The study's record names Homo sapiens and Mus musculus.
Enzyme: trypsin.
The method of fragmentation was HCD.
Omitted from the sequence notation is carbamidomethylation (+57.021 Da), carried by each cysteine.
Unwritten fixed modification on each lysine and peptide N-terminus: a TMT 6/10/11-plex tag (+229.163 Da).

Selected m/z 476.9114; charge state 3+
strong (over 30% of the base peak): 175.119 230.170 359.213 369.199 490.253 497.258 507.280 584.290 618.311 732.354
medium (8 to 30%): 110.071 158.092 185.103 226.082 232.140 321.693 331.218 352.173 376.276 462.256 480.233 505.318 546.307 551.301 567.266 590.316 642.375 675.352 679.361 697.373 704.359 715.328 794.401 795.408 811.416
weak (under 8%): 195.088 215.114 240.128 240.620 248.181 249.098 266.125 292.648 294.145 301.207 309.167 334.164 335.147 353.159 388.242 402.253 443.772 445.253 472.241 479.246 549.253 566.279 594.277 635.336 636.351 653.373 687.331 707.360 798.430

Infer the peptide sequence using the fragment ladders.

The uncharged mass of the precursor at m/z 476.9114 (3+) is 1427.712 Da.

y ladder, read from the C-terminal end, beginning with water plus a proton (19.018):
y1 175.119: +156.101 = R
y2 232.140: +57.021 = G
y3 369.199: +137.059 = H
y4 497.258: +128.059 = Q
y5 584.290: +87.032 = S
y6 697.373: +113.083 = L/I
y7 811.416: +114.043 = N
MH+ - last y ion: 617.30 = a stretch of undetermined residues

b ions, from the N-terminus, starting at a proton (1.007):
b1 359.213: +358.206 = E with the terminal +229.16
b2 490.253: +131.040 = M
b3 618.311: +128.058 = Q
b4 732.354: +114.043 = N

Match = EMQNLSQHGR, mass (calc.) = 1427.714 Da. Telling L from I takes more than these masses.

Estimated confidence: 99%
Explained peaks: 175.119 -> y1 | 232.140 -> y2 | 369.199 -> y3 | 185.103 -> y3²⁺ | 497.258 -> y4 | 584.290 -> y5 | 292.648 -> y5²⁺ | 697.373 -> y6 | 811.416 -> y7 | 359.213 -> b1 | 490.253 -> b2 | 618.311 -> b3 | 732.354 -> b4 | 158.092 -> y1-NH3 | 215.114 -> y2-NH3 | 352.173 -> y3-NH3 | 479.246 -> y4-H2O | 480.233 -> y4-NH3 | 240.620 -> y4-NH3²⁺ | 566.279 -> y5-H2O | 567.266 -> y5-NH3 | 679.361 -> y6-H2O | 472.241 -> b2-H2O | 715.328 -> b4-NH3 | 331.218 -> a1 | 462.256 -> a2 | 590.316 -> a3 | 704.359 -> a4 | 195.088 -> internal-HG | 266.125 -> internal-QH | 335.147 -> internal-SQH-H2O | 353.159 -> internal-SQH | 110.071 -> imm(H) | 230.170 -> tag ion